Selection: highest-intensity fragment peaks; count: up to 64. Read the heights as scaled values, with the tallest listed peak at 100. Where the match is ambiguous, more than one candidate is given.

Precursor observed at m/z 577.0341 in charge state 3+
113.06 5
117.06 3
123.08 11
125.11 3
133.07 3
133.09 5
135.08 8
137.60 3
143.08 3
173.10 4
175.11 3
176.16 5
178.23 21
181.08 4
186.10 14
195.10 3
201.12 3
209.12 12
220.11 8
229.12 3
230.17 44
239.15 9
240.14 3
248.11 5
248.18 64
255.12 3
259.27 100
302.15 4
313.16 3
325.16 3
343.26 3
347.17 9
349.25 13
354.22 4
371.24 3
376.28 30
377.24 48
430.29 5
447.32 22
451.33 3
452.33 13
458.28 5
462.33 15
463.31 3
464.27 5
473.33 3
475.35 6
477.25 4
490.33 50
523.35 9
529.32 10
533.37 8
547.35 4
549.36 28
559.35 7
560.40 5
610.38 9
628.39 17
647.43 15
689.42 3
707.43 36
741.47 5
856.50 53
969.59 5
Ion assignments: 376.28 y1 +K(tmt), 447.32 y2 +A, 560.40 y3 +I, 647.43 y4 +S, 343.26 b1 +(tmt)-L, 458.28 b2 +D, 529.32 b3 +A, 628.39 b4 +V, 741.47 b5 +L, 856.50 b6 +D, 969.59 b7 +I, 610.38 b4-H2O, 430.29 a2, 230.17 tag ion
Possible sequences: {"(tmt)-LDAVLDILSIAK(tmt)": "low", "(tmt)-LDAVLDIISIAK(tmt)": "low"}
Mass alone cannot separate the I and L versions.

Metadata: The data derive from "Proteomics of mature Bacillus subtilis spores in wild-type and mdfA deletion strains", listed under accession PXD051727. organism=Bacillus subtilis PY79. Conditions of this sample: strain: PY79; material: mature spores; extract: high pH reversed-phase peptide fraction; fraction: 8. The digesting enzyme was trypsin. Tandem mass spectra were obtained on Orbitrap Fusion.